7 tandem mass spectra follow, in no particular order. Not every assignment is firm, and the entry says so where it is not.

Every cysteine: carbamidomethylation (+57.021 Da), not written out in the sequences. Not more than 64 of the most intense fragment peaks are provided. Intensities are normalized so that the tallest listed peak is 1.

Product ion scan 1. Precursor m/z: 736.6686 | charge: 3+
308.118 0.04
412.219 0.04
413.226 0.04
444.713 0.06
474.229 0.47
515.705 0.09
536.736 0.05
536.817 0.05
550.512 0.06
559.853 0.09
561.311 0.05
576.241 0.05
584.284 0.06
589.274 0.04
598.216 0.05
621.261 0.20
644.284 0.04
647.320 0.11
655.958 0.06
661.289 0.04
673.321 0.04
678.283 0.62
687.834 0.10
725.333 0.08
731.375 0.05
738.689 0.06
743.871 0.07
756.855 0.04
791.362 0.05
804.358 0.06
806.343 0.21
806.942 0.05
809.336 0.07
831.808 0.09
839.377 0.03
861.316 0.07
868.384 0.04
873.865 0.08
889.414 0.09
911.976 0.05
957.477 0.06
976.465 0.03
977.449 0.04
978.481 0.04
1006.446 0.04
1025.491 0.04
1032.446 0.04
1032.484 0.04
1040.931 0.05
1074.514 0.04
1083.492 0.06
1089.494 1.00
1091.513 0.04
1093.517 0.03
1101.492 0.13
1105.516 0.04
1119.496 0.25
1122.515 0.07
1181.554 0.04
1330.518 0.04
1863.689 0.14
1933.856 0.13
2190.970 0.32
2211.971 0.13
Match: GPAGPP(ox)GPP(ox)GASGSP(ox)GLQGM(ox)P(ox)GER
Assignment confidence: speculative, 30%
Runners-up: something unlisted, fair, 70%
Peak identities: y4 = 474.229 | y5 = 621.261 | y6 = 678.283 | y7 = 806.343 | y9 = 976.465 | y10 = 1089.494 | b8 = 647.320 | b13 = 1032.484 | b14 = 1119.496 | y10-CH4SO = 1025.491 | y10-NH3++ = 536.736 | b14-H2O = 1101.492 | a14 = 1091.513 | P(ox)GLQ internal = 412.219

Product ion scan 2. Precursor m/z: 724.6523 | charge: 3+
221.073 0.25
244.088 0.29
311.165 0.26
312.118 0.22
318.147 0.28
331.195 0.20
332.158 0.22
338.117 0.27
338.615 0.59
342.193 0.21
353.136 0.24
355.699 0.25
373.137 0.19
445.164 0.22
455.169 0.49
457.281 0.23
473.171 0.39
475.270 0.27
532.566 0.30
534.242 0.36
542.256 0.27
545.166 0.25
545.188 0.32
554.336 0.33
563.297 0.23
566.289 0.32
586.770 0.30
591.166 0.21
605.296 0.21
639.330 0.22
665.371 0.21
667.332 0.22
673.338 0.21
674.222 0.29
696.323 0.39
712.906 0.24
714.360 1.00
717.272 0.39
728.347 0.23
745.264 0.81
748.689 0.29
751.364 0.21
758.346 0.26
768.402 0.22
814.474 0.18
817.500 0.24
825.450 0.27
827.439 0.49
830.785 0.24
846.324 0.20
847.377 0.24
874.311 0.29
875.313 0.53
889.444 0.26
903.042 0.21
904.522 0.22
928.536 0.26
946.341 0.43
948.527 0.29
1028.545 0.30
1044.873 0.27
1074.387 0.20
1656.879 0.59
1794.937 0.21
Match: MT(-h2o)P(ox)GCEAEAEAEALCFFIK
Assignment confidence: speculative, 35%
Runners-up: something unlisted, fair, 65%
Peak identities: y4 = 554.336 | y5 = 714.360 | y6 = 827.439 | b5 = 545.188 | b6 = 674.222 | b7 = 745.264 | b8 = 874.311 | b10 = 1074.387 | y10-H2O++ = 605.296 | a7 = 717.272

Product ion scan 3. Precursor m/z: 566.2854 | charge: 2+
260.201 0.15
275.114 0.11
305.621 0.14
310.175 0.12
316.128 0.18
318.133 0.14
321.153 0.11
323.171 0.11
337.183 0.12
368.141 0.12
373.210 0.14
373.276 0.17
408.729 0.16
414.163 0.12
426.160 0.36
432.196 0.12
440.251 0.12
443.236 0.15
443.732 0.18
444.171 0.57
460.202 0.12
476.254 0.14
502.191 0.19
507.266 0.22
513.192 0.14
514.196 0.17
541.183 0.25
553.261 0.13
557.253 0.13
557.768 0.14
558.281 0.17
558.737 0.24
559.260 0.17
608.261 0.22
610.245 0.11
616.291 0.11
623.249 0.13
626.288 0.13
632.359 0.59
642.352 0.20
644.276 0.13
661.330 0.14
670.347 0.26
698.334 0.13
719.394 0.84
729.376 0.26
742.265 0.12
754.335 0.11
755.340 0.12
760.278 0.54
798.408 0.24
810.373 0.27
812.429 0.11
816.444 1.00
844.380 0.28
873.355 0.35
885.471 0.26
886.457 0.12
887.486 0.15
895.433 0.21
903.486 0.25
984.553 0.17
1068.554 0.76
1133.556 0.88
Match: M(ox)VS(-h2o)PSGSDLLK
Assignment confidence: good, 85%
Runners-up: something unlisted, speculative, 15%
Bonds covered: 8 of 10
Peak identities: y2 = 260.201 | y3 = 373.276 | y6 = 632.359 | y7 = 719.394 | y8 = 816.444 | y8++ = 408.729 | y9 = 885.471 | y9++ = 443.236 | y10 = 984.553 | b3 = 316.128 | b7 = 644.276 | prec-NH3++ = 557.768 | PSGSD internal = 444.171

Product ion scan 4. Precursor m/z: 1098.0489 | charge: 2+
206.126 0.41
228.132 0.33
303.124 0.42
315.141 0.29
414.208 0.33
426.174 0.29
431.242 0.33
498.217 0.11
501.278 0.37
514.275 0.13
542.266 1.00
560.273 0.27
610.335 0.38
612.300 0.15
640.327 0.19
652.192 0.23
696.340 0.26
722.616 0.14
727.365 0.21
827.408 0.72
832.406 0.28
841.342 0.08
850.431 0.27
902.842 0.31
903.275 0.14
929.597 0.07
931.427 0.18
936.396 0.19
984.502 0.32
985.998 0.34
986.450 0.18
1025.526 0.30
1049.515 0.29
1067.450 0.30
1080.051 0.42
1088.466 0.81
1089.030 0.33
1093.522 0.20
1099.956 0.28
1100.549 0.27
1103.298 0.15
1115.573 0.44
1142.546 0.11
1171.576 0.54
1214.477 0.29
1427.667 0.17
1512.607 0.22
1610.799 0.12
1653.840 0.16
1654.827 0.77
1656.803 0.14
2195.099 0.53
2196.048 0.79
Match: VQWQPVGGATGYTVSYQPTR
Assignment confidence: fair, 65%
Runners-up: something unlisted, speculative, 35%
Peak identities: y4 = 501.278 | y7 = 850.431 | y10 = 1171.576 | y16 = 1653.840 | y16++ = 827.408 | b2 = 228.132 | b3 = 414.208 | b4 = 542.266 | b14-NH3 = 1427.667 | a4 = 514.275 | prec-H2O++ = 1089.030

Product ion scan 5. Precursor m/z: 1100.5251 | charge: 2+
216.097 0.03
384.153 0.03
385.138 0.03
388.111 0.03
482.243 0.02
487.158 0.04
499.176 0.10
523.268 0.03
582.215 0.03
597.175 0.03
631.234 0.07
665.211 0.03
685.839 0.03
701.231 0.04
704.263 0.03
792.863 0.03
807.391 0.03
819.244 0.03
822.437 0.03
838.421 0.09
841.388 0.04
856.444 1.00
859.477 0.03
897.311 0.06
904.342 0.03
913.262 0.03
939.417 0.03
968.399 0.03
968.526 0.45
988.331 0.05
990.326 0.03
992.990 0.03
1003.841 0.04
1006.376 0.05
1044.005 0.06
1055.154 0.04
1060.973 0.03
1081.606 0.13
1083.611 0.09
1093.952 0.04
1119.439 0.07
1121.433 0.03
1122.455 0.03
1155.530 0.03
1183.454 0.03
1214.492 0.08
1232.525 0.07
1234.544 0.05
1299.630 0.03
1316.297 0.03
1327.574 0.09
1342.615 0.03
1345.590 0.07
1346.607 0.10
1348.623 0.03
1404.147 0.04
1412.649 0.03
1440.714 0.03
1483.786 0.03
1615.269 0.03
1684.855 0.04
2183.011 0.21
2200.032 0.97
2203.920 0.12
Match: NTNDAN(deam)SCQIIIPQNQVNR
Assignment confidence: fair, 65%
Runners-up: NTN(deam)DANSCQIIIPQNQVNR, speculative, 5%; something unlisted, speculative, 30%
Peak identities, assuming the first: y8 = 968.526 | y9 = 1081.606 | y14 = 1684.855 | y17++ = 992.990 | b2 = 216.097 | b6 = 631.234 | b10 = 1119.439 | b11 = 1232.525 | b12 = 1345.590 | y7-NH3 = 838.421 | b5-NH3 = 499.176 | b7-NH3 = 701.231 | b9-H2O = 988.331 | b11-H2O = 1214.492 | b12-H2O = 1327.574 | prec = 2200.032

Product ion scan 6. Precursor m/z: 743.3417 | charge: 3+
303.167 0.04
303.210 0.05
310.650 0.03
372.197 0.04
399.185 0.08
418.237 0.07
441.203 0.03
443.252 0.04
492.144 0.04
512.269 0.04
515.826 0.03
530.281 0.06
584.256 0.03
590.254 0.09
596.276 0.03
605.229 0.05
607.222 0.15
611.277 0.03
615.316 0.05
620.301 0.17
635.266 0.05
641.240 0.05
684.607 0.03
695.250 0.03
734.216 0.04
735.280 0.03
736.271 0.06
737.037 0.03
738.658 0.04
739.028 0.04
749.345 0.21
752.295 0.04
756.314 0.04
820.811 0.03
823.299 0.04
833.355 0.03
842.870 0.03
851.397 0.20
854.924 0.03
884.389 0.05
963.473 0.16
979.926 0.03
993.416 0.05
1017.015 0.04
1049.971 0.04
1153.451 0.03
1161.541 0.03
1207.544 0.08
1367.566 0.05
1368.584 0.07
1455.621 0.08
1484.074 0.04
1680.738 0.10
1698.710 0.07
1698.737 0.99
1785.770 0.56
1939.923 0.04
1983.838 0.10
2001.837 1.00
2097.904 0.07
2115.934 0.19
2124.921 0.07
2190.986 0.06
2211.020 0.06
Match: LLSESPFSCDELTESDN(deam)KR
Assignment confidence: firm, 98%
Runners-up: -
Bonds covered: 10 of 18
Peak identities: y2 = 303.210 | y3 = 418.237 | y5 = 620.301 | y5++ = 310.650 | y6 = 749.345 | y8 = 963.473 | y10 = 1207.544 | y11 = 1367.566 | y14 = 1698.737 | y15 = 1785.770 | y17 = 2001.837 | b4 = 443.252 | b5 = 530.281 | y7-NH3 = 833.355 | y14-H2O = 1680.738 | y15-H2O++ = 884.389 | y17-H2O = 1983.838 | y18-NH3 = 2097.904 | b5-H2O = 512.269 | PFSCD internal = 607.222

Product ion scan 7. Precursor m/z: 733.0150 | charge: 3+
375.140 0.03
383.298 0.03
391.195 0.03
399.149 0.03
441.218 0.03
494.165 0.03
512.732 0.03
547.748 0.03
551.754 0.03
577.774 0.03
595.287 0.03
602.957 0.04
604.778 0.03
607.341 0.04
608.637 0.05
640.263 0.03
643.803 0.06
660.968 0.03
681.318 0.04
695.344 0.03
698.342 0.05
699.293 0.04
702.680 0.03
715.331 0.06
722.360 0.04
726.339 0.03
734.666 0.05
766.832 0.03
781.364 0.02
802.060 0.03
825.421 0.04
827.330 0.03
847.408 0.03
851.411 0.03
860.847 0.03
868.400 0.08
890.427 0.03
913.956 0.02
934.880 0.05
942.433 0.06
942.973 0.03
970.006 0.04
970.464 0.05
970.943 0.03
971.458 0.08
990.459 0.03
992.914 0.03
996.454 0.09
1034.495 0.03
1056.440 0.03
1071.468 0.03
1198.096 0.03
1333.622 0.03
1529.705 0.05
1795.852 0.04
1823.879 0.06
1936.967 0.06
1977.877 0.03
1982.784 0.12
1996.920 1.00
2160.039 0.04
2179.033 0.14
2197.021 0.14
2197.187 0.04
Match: SLGGSESYLHAVQSNVDMFR
Assignment confidence: tentative, 50%
Runners-up: something unlisted, tentative, 50%
Peak identities: y6 = 781.364 | y7 = 868.400 | y8 = 996.454 | y15 = 1795.852 | y17++ = 970.464 | y18 = 1996.920 | b11++ = 551.754 | y11-NH3++ = 643.803 | y18-NH3++ = 990.459

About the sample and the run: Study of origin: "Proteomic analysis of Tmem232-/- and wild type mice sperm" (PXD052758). The specimen is from Mus musculus. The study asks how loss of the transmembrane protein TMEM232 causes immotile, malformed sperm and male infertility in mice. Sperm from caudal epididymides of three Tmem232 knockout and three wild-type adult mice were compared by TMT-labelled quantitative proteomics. The enzyme used for digestion was trypsin. Instrument: timsTOF Pro. Fragment m/z values are singly charged equivalents where a charge could be assigned, and as recorded otherwise.